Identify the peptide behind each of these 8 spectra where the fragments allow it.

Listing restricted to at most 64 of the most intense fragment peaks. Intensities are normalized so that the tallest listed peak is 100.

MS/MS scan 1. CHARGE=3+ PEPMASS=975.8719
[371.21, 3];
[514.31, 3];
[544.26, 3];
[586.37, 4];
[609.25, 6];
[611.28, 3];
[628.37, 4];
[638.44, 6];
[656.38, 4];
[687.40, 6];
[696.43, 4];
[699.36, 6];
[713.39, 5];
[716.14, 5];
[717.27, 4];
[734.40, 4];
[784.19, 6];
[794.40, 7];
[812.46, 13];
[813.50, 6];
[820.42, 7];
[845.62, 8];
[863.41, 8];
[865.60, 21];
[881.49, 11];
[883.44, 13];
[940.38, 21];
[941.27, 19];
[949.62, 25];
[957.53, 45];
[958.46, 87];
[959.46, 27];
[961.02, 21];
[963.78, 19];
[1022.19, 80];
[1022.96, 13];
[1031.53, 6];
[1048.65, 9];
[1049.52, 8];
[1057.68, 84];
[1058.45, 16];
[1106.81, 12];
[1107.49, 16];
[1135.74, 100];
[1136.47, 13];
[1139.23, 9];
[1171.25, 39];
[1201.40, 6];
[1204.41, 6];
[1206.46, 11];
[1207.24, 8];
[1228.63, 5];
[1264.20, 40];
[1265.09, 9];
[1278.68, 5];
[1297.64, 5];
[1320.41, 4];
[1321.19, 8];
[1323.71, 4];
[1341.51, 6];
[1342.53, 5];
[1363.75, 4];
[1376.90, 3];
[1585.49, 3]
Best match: TALLDAAGVASLLTTAEVVVTEIPK(+57.02)EEK (0.25); or TALLDAAGVASLLTTAEVVVTEIPKEE(+57.02)K (0.05); or TALLDAAGVASLLTTAEVVVTEIPKE(+57.02)EK (0.05)
The doubt is over which residue is modified.
Measured neutral mass: 2924.594 Da
Fragment ions (first sequence):
687.40 → y5
1228.63 → y10
865.60 → y15^2
1022.19 → y18^2
1057.68 → y19^2
1107.49 → y20^2
1135.74 → y21^2
1171.25 → y22^2
1206.46 → y23^2
1264.20 → y24^2
1321.19 → y25^2
514.31 → b5
656.38 → b7
713.39 → b8
812.46 → b9
883.44 → b10
1297.64 → b14
1048.65 → y19-18^2
638.44 → b7-18
794.40 → b9-18
628.37 → a7
813.50 → b9 M+1

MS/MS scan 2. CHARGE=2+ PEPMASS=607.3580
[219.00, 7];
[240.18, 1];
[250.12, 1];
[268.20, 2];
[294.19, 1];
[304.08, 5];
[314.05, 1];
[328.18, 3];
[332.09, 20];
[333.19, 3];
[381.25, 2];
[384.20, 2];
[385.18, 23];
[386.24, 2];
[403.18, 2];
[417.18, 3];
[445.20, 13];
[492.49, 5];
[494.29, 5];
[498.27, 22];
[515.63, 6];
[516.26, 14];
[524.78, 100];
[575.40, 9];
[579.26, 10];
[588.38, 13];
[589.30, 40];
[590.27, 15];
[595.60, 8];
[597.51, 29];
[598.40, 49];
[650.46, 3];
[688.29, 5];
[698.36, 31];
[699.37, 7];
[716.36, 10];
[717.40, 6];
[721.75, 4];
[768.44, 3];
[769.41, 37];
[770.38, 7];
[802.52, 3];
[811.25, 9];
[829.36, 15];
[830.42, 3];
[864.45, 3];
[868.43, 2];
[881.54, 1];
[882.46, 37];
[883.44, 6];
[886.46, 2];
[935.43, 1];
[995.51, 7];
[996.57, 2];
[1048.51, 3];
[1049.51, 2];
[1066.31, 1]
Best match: M(+15.99)ALLATVLGR(+6.02)F (0.99)
Mods: oxidation on M1 and a heavy SILAC label on R10; Precursor mass error: +1.5 ppm; Measured neutral mass: 1212.701 Da; Residues the ladder does not order: M1-A2, T6-V7, R10-F11
Fragment ions:
328.18 → y2
385.18 → y3
498.27 → y4
698.36 → y6
769.41 → y7
882.46 → y8
995.51 → y9
219.00 → b2
332.09 → b3
445.20 → b4
516.26 → b5
716.36 → b7
829.36 → b8
886.46 → b9
864.45 → y8-18
314.05 → b3-18
868.43 → b9-18
304.08 → a3
417.18 → a4
589.30 → a6
688.29 → a7
524.78 → b10^2 or y10-18^2
598.40 → p-18^2
386.24 → y3 M+1
699.37 → y6 M+1
717.40 → b7 M+1
770.38 → y7 M+1
830.42 → b8 M+1
883.44 → y8 M+1
996.57 → y9 M+1

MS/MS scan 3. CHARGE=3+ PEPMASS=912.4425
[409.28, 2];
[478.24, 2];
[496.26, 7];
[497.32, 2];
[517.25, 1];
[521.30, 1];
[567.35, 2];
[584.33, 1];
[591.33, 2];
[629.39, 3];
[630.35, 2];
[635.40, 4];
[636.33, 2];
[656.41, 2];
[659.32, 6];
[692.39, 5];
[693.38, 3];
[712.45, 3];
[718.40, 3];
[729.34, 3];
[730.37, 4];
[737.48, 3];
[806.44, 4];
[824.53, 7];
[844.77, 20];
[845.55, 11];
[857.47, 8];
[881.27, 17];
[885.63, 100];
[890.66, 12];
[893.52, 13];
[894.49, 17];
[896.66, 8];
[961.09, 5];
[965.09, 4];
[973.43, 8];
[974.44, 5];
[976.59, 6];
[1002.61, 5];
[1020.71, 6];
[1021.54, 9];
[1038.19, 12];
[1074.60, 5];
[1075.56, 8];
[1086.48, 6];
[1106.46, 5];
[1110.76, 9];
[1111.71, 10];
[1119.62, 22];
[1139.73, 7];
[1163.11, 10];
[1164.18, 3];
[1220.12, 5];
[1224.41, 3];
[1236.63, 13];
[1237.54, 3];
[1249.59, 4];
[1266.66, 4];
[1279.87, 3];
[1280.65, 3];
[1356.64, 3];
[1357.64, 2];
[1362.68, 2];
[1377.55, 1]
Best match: GNDELVKQEMLVQYLQDAYSFSR via the M+2 peak (0.95)
Mods: none; Measured neutral mass: 2734.306 Da (M+2 peak); Residues the ladder does not order: G1-L11, Q16-D17, S22-R23
Fragment ions:
409.28 → y3
496.26 → y4
659.32 → y5
730.37 → y6
973.43 → y8
1086.48 → y9
1249.59 → y10
1377.55 → y11
629.39 → b11^2
1356.64 → b12
824.53 → b14^2
881.27 → b15^2
1002.61 → b17^2
1038.19 → b18^2
1119.62 → b19^2
1163.11 → b20^2
1236.63 → b21^2
478.24 → y4-18
1110.76 → b19-18^2
497.32 → y4 M+1
974.44 → y8 M+1
1357.64 → b12 M+1

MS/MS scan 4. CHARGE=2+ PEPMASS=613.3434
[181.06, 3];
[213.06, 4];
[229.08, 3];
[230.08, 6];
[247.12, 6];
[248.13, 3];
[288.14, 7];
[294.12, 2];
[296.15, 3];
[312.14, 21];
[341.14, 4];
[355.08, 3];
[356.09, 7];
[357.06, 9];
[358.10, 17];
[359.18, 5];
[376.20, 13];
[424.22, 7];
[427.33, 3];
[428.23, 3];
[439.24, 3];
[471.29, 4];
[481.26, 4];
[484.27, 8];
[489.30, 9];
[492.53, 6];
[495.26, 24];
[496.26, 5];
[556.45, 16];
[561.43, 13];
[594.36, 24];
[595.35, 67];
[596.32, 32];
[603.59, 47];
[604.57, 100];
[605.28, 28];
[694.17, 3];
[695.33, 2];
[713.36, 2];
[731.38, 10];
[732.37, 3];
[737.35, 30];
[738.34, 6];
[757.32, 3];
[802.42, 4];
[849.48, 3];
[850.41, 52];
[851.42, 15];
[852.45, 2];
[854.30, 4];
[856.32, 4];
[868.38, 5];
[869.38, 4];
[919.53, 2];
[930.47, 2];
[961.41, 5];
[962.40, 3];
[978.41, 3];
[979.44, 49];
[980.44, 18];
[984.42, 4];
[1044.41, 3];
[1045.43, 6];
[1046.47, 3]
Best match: NK(+4.03)ELEIAQDR(+6.02) (0.99)
Mods: a SILAC label on K2 and a heavy SILAC label on R10; Precursor mass error: +1.2 ppm; Measured neutral mass: 1224.672 Da; Residues the ladder does not order: E5-I6
Fragment ions:
181.06 → y1
296.15 → y2
424.22 → y3
495.26 → y4
737.35 → y6
850.41 → y7
979.44 → y8
556.45 → y9^2
247.12 → b2
376.20 → b3
489.30 → b4
731.38 → b6
802.42 → b7
930.47 → b8
1045.43 → b9
961.41 → y8-18
229.08 → b2-18
230.08 → b2-17
358.10 → b3-18
471.29 → b4-18
713.36 → b6-18
604.57 → p-18^2
605.28 → p-17^2
496.26 → y4 M+1
732.37 → b6 M+1
738.34 → y6 M+1
851.42 → y7 M+1
980.44 → y8 M+1
1046.47 → b9 M+1

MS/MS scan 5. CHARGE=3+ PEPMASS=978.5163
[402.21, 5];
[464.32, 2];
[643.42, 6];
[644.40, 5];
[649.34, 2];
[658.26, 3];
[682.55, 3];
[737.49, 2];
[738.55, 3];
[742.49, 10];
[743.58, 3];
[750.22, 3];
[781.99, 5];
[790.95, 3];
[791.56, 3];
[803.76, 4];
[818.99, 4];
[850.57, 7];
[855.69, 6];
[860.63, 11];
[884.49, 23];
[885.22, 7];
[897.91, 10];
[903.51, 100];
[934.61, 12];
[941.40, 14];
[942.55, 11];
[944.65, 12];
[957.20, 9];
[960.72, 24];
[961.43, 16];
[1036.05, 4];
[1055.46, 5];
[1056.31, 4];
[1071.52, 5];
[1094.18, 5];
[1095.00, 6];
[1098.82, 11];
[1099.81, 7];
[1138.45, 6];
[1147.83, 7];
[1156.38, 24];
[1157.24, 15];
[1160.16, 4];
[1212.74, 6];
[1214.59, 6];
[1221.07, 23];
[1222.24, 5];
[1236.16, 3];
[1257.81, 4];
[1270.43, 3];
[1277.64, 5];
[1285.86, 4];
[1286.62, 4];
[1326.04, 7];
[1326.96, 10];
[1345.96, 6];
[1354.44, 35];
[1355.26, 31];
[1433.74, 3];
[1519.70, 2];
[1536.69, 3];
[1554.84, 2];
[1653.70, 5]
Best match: IIGPLEDSELFNQDDFHLLENIILK(+8.01) (0.90)
Mods: a heavy SILAC label on K25; Precursor mass error: -1.5 ppm; Measured neutral mass: 2932.527 Da; Residues the ladder does not order: P4-E6, S8-F11, Q13-L18, E20-K25
Fragment ions:
737.49 → y6
850.57 → y7
803.76 → y13^2
860.63 → y14^2
1098.82 → y18^2
1156.38 → y19^2
884.49 → y22^3
1354.44 → y23^2
903.51 → y23^3
738.55 → b7
1214.59 → b11
1221.07 → y20^2 or b21^2

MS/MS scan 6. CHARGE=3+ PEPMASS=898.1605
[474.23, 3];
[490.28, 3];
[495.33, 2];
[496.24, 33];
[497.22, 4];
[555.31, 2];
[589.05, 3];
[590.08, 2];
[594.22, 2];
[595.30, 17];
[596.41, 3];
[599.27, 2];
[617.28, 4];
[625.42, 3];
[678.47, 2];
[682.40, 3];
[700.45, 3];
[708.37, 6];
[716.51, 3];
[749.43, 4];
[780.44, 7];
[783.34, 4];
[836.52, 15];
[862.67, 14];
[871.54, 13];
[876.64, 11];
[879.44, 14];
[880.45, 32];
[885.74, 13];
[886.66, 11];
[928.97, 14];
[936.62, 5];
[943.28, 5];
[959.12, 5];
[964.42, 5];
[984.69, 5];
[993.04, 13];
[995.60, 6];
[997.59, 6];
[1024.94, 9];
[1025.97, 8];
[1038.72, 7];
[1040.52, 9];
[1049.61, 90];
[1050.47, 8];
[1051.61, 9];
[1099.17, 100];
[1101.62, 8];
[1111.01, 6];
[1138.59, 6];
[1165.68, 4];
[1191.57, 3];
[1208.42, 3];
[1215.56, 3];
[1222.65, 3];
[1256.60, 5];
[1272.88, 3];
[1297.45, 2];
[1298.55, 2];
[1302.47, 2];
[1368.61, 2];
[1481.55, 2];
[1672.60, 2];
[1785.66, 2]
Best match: LLSTDSPPASGLYQEILAQLVPFAR(+6.02) (0.90)
Mods: a heavy SILAC label on R25; Precursor mass error: +0.7 ppm; Measured neutral mass: 2691.460 Da; Residues the ladder does not order: L1-S6, P7-S10, G11-Y13, Q14-E15, I16-A18, P22-A24
Fragment ions:
496.24 → y4
595.30 → y5
708.37 → y6
836.52 → y7
862.67 → y15^2
1038.72 → y19^2
617.28 → b6
1302.47 → b13
780.44 → b15^2
928.97 → b18^2
993.04 → b19^2
1049.61 → b20^2
1099.17 → b21^2
1256.60 → b24^2
599.27 → b6-18
1040.52 → b20-18^2
1138.59 → b22-18^2
783.34 → a8
497.22 → y4 M+1
596.41 → y5 M+1

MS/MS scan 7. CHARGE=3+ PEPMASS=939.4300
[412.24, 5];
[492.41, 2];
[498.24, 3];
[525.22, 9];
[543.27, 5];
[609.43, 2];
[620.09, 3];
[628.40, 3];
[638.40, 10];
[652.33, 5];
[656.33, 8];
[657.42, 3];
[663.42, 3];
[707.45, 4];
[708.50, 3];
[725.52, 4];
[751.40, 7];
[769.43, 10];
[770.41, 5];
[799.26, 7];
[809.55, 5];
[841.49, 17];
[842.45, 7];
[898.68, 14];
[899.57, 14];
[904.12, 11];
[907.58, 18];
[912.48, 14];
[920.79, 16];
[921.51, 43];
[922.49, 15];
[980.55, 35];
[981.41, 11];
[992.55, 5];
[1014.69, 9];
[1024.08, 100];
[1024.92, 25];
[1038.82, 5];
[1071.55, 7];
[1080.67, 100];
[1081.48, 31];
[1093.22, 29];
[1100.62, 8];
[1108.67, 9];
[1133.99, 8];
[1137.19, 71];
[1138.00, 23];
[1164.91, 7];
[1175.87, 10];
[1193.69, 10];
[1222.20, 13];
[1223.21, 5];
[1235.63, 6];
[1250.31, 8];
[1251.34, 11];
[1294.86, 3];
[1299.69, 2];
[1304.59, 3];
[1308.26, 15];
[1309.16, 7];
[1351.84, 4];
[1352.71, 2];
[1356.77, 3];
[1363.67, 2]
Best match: LSDGGLLLSYDGSSYTTYM(+15.99)KEEVDR via the M+1 peak (0.35)
Measured neutral mass: 2815.268 Da (M+1 peak)
Fragment ions:
841.49 → y14^2
898.68 → y15^2
980.55 → y16^2
1024.08 → y17^2
1080.67 → y18^2
1137.19 → y19^2
1193.69 → y20^2
1222.20 → y21^2
1308.26 → y23^2
1351.84 → y24^2
656.33 → b7
412.24 → b5-18
525.22 → b6-18
638.40 → b7-18
751.40 → b8-18
769.43 → b8 or y12^2
657.42 → b7 M+1

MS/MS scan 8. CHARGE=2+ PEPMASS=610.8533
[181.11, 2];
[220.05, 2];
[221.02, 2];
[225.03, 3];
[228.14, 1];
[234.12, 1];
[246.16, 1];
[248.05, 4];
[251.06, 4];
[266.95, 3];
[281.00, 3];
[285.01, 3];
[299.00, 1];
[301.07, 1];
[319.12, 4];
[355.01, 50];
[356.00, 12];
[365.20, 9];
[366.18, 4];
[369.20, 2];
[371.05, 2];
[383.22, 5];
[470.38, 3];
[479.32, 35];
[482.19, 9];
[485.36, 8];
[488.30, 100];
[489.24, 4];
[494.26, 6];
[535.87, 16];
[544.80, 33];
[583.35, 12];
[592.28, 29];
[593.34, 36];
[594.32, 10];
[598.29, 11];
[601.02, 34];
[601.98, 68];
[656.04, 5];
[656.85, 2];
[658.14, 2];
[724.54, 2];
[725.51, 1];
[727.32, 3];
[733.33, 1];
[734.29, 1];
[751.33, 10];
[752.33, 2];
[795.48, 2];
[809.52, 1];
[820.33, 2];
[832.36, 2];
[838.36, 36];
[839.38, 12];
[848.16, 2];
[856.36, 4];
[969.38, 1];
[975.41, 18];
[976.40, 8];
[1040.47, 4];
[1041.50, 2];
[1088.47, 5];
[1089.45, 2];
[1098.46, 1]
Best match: K(+4.03)IHSQEEALR(+6.02) (0.98)
Mods: a SILAC label on K1 and a heavy SILAC label on R10; Precursor mass error: +0.2 ppm; Measured neutral mass: 1219.692 Da; Residues the ladder does not order: A8-L9
Fragment ions:
181.11 → y1
494.26 → y4
751.33 → y6
838.36 → y7
975.41 → y8
488.30 → y8^2
1088.47 → y9
544.80 → y9^2
246.16 → b2
383.22 → b3
470.38 → b4
598.29 → b5
727.32 → b6
856.36 → b7
1040.47 → b9
733.33 → y6-18
820.33 → y7-18
479.32 → y8-18^2
535.87 → y9-18^2
228.14 → b2-18
365.20 → y3 or b3-18
601.98 → p-18^2
752.33 → y6 M+1
976.40 → y8 M+1
1041.50 → b9 M+1
1089.45 → y9 M+1

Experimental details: The specimen is from Homo sapiens. Proteins were digested with trypsin. MS/MS acquired on LTQ Orbitrap Velos. Fragment tolerance: 0.5 m/z.